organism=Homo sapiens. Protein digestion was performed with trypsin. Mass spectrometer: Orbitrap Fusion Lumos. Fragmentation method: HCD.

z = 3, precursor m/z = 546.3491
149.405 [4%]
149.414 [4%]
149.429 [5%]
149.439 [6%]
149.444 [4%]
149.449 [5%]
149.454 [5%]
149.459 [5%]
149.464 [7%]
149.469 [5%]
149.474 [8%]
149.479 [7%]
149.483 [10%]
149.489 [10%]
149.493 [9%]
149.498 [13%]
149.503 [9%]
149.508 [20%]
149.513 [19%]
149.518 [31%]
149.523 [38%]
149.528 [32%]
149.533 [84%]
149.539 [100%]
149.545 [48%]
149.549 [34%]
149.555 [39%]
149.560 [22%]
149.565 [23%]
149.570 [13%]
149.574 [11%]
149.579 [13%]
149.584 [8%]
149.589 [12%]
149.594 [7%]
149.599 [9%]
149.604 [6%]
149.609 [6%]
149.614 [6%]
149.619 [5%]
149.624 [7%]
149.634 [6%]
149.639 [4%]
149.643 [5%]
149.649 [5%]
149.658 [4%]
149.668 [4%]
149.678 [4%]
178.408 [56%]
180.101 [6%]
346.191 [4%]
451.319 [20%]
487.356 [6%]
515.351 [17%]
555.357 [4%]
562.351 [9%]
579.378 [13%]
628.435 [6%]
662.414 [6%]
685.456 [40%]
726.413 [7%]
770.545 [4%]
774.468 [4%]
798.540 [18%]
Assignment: [+304.2071]-PIIGILM[+15.9949]QK[+304.2071]
Probability correct: 0.90
Mods: a TMTpro tag on the N-terminus, oxidation on M7 and a TMTpro tag on K9
Molecular formula: C63[13C]14H135N13[15N]4O18S
Mass error: +0.7 ppm
Share of listed intensity explained: 15%
Protein match: Gamma-glutamyl hydrolase (GGH, Q92820)
Location: 34-42
Taxon: Homo sapiens
Order not fixed by the main ion series: P1-I2
Peak identities: {"y1": 451.319, "a2": 487.356, "b2": 515.351, "y2-NH3": 562.351, "y2": 579.378, "b3": 628.435, "y3-CH4SO": 662.414, "b4": 685.456, "y3": 726.413, "a5": 770.545, "b5": 798.540}